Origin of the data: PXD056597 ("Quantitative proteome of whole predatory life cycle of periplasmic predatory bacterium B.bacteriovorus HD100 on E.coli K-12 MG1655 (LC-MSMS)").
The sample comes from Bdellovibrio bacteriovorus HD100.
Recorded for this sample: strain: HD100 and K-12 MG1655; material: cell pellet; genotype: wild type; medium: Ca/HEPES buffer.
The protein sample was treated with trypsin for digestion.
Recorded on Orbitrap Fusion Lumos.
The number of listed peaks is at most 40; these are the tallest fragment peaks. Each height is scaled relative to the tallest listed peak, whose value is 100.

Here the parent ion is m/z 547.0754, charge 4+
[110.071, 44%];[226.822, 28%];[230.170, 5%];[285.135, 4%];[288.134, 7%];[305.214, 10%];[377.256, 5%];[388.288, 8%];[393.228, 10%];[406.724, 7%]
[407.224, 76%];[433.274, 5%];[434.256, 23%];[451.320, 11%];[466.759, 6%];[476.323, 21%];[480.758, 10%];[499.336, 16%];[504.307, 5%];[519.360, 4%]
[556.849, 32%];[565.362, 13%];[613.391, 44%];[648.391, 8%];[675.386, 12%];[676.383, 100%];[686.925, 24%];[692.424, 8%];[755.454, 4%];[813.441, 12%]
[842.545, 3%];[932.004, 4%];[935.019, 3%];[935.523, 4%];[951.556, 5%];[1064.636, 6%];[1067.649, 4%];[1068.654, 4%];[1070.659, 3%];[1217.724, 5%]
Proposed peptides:
* [TMTpro]-ELEHFIDK[TMTpro]NK[TMTpro] 99%
Theoretical neutral mass: 2184.2724 Da | Mass error: +0.0 ppm | Protein: LPS export ABC transporter permease LptG (Bd2760, Q6MJL5) | Location: 251-260
Assignments: [(110.07, "Imm-H"), (285.14, "int HF"), (305.21, "whole tag"), (407.22, "b4++"), (434.26, "b1"), (451.32, "y1"), (480.76, "b5++"), (499.34, "y3++"), (556.85, "y4++"), (565.36, "y2"), (613.39, "y5++"), (648.39, "a3"), (676.38, "b3"), (686.93, "y6++"), (755.45, "y7++"), (813.44, "b4")]